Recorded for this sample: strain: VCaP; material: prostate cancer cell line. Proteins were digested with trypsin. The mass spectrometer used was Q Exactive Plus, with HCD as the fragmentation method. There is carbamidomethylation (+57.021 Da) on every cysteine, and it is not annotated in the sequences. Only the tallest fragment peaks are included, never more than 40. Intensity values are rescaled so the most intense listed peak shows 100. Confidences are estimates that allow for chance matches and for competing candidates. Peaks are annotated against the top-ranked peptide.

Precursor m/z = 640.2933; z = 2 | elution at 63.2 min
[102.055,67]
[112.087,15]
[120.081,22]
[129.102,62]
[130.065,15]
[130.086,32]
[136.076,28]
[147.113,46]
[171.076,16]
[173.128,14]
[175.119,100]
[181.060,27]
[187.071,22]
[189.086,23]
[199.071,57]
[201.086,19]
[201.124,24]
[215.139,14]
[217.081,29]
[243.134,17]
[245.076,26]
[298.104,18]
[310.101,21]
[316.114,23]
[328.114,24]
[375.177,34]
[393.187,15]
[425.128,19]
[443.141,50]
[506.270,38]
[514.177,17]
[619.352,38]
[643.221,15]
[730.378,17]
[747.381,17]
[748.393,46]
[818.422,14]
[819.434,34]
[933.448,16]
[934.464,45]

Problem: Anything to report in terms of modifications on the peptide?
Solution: Yes, the following: dioxidation on W9.

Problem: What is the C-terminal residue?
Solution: Arginine (R)

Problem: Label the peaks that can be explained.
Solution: 175.119 y1 | 393.187 y2 | 506.270 y3 | 619.352 y4 | 748.393 y5 | 819.434 y6 | 934.464 y7 | 217.081 b2 | 375.177 y2-H2O | 730.378 y5-H2O | 199.071 b2-H2O | 328.114 b3-H2O | 443.141 b4-H2O | 514.177 b5-H2O | 643.221 b6-H2O | 102.055 a1 | 189.086 a2 | 187.071 int. DA | 201.086 int. AE | 215.139 int. EL-CO | 243.134 int. EL | 245.076 int. ED | 298.104 int. EDA-H2O | 316.114 int. EDA | 112.087 imm(R-NH3)

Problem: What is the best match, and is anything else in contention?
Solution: ESEDAELLW[Dioxidation]R
How sure: fairly high